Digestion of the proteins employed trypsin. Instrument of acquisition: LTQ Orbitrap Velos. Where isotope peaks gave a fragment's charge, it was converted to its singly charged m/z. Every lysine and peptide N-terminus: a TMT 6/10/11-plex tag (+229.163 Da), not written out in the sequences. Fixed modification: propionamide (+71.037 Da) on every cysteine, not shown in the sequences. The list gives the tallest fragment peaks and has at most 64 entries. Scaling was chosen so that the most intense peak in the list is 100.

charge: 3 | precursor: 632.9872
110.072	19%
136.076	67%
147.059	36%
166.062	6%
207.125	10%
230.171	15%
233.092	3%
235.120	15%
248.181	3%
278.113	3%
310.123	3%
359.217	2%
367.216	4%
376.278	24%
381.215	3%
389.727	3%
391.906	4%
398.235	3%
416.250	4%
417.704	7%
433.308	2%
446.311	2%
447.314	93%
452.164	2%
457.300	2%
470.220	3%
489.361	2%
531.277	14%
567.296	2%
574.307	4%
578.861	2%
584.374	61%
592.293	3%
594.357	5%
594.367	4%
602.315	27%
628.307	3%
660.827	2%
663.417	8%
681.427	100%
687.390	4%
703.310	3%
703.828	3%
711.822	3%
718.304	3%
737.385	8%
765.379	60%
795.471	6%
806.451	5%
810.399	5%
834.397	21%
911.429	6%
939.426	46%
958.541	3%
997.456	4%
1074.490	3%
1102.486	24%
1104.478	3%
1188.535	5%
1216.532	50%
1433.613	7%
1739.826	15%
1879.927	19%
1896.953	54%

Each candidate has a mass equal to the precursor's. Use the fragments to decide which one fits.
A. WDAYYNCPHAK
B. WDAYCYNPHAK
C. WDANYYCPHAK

B = WDAYCYNPHAK.

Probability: 99%
Fragment matches: 110.07 [imm. H] | 136.08 [imm. Y] | 207.13 [internal PH-CO] | 230.17 [cleaved tag] | 235.12 [internal PH] | 278.11 [internal YN] | 376.28 [y1] | 389.73 [y5-NH3^2+] | 398.24 [y5^2+] | 416.25 [b1] | 447.31 [y2] | 452.16 [internal CYN] | 531.28 [b2] | 584.37 [y3] | 602.32 [b3] | 663.42 [y4-H2O] | 681.43 [y4] | 737.39 [a4] | 765.38 [b4] | 795.47 [y5] | 911.43 [a5] | 939.43 [b5] | 958.54 [y6] | 1074.49 [a6] | 1102.49 [b6] | 1188.54 [a7] | 1216.53 [b7] | 1433.61 [b9-NH3] | 1896.95 [p]